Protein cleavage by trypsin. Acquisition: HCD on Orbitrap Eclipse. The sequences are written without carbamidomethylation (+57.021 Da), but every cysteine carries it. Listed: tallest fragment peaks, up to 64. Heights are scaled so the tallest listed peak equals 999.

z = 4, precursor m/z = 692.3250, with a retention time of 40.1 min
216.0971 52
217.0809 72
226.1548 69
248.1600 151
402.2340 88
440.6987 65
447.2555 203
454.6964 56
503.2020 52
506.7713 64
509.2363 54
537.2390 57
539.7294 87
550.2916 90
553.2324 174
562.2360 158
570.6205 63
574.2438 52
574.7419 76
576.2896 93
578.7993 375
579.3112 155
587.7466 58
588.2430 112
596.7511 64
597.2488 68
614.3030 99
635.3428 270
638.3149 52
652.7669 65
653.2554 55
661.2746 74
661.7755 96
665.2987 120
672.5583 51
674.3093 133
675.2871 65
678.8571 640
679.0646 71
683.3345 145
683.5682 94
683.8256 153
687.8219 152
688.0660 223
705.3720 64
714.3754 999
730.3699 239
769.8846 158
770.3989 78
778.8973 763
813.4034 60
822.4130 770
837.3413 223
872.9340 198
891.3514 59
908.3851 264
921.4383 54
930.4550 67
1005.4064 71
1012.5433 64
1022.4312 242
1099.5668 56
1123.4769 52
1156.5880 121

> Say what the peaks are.
y2 +TK 248.16
y4 +AQ 447.26
y7 +PAD 730.37
y10 +GPK 1012.54
y10^2 506.77
y11 +S 1099.57
y11^2 550.29
y12 +G 1156.59
y12^2 578.80
y13^2 +L 635.34
y14^2 +S 678.86
y15^2 +A 714.38
y16^2 +E 778.90
y17^2 +S 822.41
y18^2 +T 872.93
b5 537.24
b6 +Q 665.30
b8 +GD 837.34
b9 +A 908.39
b9^2 454.70
b10 +N 1022.43
b11 +T 1123.48
b11^2 562.24
y15-H2O^2 705.37
y16-H2O^2 769.88
y17-H2O^2 813.40
y19-NH3^2 921.44
b9-NH3 891.35
b10-NH3 1005.41
b10-NH3^2 503.20
b11-H2O^2 553.23
b12-H2O^2 596.75
b12-NH3^2 597.25
b13-H2O^2 661.27
precursor-H2O^4 687.82
precursor-NH3^4 688.07
internal NT 216.10
internal SE 217.08
internal PK 226.15
b13-H2O^2+i 661.78

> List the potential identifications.
GDLNHQGDANTSEASLGSGPKPADAQTK
Probability correct: 0.99